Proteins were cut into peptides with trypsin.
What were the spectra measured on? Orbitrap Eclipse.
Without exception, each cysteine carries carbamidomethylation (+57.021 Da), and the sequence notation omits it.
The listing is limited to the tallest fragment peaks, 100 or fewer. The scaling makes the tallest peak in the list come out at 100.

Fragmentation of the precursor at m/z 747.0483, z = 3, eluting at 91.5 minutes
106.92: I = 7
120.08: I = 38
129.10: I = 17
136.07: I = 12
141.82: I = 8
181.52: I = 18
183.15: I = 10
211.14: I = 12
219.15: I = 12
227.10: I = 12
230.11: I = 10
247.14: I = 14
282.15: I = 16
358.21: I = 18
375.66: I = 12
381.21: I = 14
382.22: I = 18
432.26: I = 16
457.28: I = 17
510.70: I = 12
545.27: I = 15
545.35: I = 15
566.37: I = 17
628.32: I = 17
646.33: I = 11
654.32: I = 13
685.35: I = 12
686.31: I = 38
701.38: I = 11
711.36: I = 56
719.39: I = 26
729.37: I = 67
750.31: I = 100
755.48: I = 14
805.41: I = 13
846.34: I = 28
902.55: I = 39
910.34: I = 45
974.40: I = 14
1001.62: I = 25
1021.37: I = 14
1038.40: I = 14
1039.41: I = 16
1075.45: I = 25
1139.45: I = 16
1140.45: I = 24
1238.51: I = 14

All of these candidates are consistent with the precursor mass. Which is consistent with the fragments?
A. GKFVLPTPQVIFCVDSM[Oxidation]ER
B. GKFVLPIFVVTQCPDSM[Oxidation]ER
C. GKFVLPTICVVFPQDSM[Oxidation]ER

Answer: B

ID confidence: very strong
Ion assignments:
| m/z | ion |
|---|---|
| 120.08 | Imm-F |
| 358.21 | int PIF |
| 375.66 | y6^2+ |
| 432.26 | b4 |
| 457.28 | int FVLP |
| 510.70 | y8-H2O^2+ |
| 545.35 | b5 |
| 686.31 | y6-CH4SO |
| 750.31 | y6 |
| 755.48 | b7 |
| 846.34 | y7-CH4SO |
| 902.55 | b8 |
| 910.34 | y7 |
| 974.40 | y8-CH4SO |
| 1001.62 | b9 |
| 1021.37 | y8-NH3 |
| 1038.40 | y8 |
| 1039.41 | y8 M+1 |
| 1075.45 | y9-CH4SO |
| 1139.45 | y9 |
| 1238.51 | y10 |